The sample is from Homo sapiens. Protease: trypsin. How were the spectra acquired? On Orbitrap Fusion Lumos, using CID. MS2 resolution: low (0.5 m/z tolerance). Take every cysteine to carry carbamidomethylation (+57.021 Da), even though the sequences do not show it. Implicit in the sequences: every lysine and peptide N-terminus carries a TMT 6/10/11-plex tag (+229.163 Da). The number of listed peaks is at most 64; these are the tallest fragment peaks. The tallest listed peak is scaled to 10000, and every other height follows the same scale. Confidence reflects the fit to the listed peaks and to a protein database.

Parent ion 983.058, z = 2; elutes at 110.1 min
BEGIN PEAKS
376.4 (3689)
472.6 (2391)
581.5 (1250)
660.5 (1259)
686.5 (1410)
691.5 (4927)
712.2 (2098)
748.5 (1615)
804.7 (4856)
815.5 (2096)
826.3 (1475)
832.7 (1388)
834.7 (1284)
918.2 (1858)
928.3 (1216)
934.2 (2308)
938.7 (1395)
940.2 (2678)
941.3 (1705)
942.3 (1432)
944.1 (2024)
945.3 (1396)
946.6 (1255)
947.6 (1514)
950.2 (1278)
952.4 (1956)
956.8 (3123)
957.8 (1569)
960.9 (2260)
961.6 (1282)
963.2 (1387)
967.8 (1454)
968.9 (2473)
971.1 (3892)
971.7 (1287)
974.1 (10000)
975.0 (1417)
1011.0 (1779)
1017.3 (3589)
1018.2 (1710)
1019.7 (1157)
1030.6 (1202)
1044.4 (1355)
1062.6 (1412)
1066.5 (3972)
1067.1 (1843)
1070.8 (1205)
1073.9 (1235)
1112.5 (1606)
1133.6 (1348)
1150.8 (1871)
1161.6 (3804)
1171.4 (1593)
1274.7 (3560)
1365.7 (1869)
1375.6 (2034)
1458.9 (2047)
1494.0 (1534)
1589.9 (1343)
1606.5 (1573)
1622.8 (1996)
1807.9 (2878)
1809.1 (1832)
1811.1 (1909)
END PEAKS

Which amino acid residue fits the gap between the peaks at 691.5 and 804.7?
The gap is 113.2, which matches leucine or isoleucine (L/I), residue mass 113.1.

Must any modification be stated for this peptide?
No reportable modification.

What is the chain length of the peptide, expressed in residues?
Length: 13 residues.

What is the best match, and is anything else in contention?
LEQNTCSVITTLK [high]

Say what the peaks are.
y1 (376.4); a4 (686.5); y4 (691.5); y5 (804.7); b5 (815.5); a6 (947.6); precursor-H2O 2+ (974.1); b7 (1062.6); y8 (1150.8); b8 (1161.6); b9 (1274.7); y10 (1365.7); b11-H2O (1458.9); b12 (1589.9); y12 (1622.8)

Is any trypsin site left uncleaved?
None were missed.

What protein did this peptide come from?
WD repeat and FYVE domain-containing protein 1 (WDFY1, Q8IWB7), residues 184 to 196.

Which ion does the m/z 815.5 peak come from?
The peak at m/z 815.5 is the ion b5, which here means the first 5 residues (LEQNT), charge 1+.

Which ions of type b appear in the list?
b5, b7, b8, b9 and b12.